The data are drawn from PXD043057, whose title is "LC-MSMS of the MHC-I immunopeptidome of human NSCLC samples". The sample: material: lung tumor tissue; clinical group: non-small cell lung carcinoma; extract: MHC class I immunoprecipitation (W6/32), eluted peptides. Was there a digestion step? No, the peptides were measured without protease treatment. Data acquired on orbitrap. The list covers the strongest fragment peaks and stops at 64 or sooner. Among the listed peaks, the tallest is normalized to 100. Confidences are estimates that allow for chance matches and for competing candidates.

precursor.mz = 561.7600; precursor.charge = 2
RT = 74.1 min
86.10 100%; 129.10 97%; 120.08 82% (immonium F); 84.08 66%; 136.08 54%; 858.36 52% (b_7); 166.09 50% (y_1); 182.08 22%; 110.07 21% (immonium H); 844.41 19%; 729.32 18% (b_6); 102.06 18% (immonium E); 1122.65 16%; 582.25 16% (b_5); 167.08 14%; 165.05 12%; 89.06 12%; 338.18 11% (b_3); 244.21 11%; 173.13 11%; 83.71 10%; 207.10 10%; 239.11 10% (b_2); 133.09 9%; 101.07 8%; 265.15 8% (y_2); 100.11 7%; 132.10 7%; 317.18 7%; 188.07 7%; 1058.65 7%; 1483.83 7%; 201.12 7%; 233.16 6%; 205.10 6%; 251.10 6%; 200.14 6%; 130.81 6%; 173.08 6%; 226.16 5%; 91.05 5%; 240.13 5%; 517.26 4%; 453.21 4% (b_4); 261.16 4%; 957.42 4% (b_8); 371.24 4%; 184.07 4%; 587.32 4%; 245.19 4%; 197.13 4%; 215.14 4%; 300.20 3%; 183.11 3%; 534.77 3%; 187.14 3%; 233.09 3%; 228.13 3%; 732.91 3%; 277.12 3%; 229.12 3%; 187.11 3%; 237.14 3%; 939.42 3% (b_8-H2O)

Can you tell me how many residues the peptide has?
Length: 9 residues.

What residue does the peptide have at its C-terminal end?
Phenylalanine, i.e. F.

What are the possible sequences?
THVDEFEVF (confident)

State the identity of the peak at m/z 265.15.
For m/z 265.15, the assignment is y_2: the last 2 residues (VF), charge 1+.

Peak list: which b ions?
b2, b3, b4, b5, b6, b7 and b8.